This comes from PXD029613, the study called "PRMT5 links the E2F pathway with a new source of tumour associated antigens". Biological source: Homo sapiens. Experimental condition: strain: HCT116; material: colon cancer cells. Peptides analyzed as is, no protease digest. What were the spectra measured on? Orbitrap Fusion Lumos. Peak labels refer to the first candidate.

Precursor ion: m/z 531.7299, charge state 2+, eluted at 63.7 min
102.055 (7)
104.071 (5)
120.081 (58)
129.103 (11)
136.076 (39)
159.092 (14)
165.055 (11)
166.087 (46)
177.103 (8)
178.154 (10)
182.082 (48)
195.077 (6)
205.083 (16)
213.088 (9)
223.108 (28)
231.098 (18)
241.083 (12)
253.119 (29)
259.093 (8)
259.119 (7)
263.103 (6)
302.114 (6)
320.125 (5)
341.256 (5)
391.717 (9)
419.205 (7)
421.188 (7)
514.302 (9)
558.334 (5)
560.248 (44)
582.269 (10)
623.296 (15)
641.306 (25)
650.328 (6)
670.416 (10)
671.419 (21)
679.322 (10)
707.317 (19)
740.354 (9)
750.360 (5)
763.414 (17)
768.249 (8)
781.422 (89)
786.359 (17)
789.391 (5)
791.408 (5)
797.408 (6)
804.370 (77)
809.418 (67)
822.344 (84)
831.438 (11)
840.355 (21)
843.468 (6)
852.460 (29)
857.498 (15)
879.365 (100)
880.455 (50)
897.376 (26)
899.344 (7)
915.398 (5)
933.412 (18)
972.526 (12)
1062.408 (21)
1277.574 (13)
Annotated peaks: 879.365 is b7-H2O, 822.344 is b6-H2O, 804.370 is y6, 120.081 is F immonium, 166.087 is y1, 560.248 is b4-H2O, 136.076 is Y immonium, 223.108 is y2, 897.376 is b7, 641.306 is y5, 840.355 is b6, 707.317 is b5-H2O, 933.412 is y7, 231.098 is a2, 786.359 is y6-H2O, 623.296 is y5-H2O, 241.083 is b2-H2O, 582.269 is internal YRFD, 259.093 is b2, 419.205 is internal RFD, 102.055 is a1, 263.103 is internal FD, 915.398 is y7-H2O, 320.125 is y3-H2O
Peptide: EEYRFDGF
Confidence: secure, 99%
Mods: none; Formula: C49H63N11O16; Precursor error: -0.2 ppm; Bonds covered: 5 of 7; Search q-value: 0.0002; Protein: 1,4-alpha-glucan-branching enzyme (GBE1, Q04446); Species: Homo sapiens; Observed mass: 1061.445 Da